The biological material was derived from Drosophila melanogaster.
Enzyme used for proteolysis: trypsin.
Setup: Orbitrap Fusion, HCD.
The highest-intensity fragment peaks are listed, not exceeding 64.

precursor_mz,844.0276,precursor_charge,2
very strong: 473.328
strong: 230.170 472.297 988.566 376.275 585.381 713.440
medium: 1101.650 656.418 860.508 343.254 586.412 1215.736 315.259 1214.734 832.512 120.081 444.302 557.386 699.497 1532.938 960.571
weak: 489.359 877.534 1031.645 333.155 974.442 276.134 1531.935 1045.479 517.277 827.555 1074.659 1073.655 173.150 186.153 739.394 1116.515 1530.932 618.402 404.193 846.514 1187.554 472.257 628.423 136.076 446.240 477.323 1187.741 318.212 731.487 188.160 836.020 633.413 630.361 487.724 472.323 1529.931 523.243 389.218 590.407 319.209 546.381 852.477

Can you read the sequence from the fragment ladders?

The precursor, m/z 844.0276 with charge state 2+, has neutral mass 1686.041 Da.

y series, read from the C-terminus, beginning at water plus a proton (19.018):
y1 376.275: +357.257 = K(+229.16)
y2 473.328: +97.053 = P
y3 586.412: +113.084 = L/I
y4 699.497: +113.085 = L/I
y5 827.555: +128.058 = Q
y7 1031.645: +204.090 = a gap that could be F + G
Spacing between the final y ion and MH+: 655.40 = a gap (residues unknown)

b ions in order from the N-terminus, measured from a proton (1.007):
b1 343.254: +342.247 = L/I with the terminal +229.16
b2 472.297: +129.043 = E
b3 585.381: +113.084 = L/I
b4 656.418: +71.037 = A
b5 713.440: +57.022 = G
b6 860.508: +147.068 = F
b7 988.566: +128.058 = Q
b8 1101.650: +113.084 = L/I
b9 1214.734: +113.084 = L/I
Last b ion to whole peptide (MH+, less water): 454.30 = a gap that could be K(+229.16) + P

The peptide (tmt)-LEIAGFQLLPK(tmt) is the match, with a theoretical mass of 1686.049 Da. The steps do not tell L from I, so the letters chosen there are not shown by the ladders.

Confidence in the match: very likely, 90%
Assignments: {"120.081": "immonium F", "230.170": "cleaved tag", "276.134": "int(FQ)", "315.259": "a1", "333.155": "int(GFQ)", "343.254": "b1", "376.275": "y1", "389.218": "int(FQL)", "404.193": "int(AGFQ)", "444.302": "a2", "446.240": "int(GFQL)", "472.297": "b2", "473.328": "y2", "557.386": "a3", "585.381": "b3", "586.412": "y3", "628.423": "a4", "656.418": "b4", "699.497": "y4", "713.440": "b5", "827.555": "y5", "832.512": "a6", "860.508": "b6", "960.571": "a7", "988.566": "b7", "1031.645": "y7", "1073.655": "a8", "1074.659": "a8 M+1", "1101.650": "b8", "1214.734": "b9", "1215.736": "b9 M+1"}